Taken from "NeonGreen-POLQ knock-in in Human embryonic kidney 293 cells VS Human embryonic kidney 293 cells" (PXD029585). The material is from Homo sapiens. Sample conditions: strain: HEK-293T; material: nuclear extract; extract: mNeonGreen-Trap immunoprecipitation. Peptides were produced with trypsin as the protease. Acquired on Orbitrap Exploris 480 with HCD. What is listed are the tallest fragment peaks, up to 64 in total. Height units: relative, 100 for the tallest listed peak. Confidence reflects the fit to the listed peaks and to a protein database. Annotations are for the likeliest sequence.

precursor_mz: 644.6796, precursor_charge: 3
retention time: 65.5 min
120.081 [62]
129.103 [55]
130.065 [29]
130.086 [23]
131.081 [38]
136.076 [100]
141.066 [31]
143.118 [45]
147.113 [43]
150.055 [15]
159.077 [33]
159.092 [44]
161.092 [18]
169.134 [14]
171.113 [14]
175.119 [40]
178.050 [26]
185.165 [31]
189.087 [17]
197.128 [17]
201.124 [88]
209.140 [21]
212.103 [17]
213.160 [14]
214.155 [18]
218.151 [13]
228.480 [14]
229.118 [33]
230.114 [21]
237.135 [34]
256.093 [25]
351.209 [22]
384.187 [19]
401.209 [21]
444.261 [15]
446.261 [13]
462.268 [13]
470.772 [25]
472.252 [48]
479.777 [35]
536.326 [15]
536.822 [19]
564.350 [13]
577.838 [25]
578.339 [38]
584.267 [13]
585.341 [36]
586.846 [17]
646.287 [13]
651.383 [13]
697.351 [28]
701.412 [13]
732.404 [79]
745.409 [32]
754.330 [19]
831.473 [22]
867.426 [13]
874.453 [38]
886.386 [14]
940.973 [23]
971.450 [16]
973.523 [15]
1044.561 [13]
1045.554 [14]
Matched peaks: 120.081 (immonium F); 136.076 (immonium Y); 175.119 (y1); 214.155 (a2); 384.187 (y3-17); 472.252 (y4); 584.267 (internal PKEND); 585.341 (y5); 697.351 (internal PKENDL); 732.404 (y6); 831.473 (y7); 971.450 (b8-17)
Best candidate: QLYPKENDLVFLAPER, 0.90
Mods: none
Molecular formula: C89H138N22O26
Error: +0.9 ppm
Matched intensity: 28%
Bond coverage: 5 of 15
Precursor neutral mass: 1931.017 Da
Likely interfering peptide: HVITLHVSALTQTQAVEGEIDLAK, 4+, precursor 644.10. Ions: 147.113 (y1); 218.151 (y2); 237.135 (b2); 446.261 (y4); 564.350 (b5); 701.412 (b6); 745.409 (y7); 874.453 (y8); 973.523 (y9); 1044.561 (y10)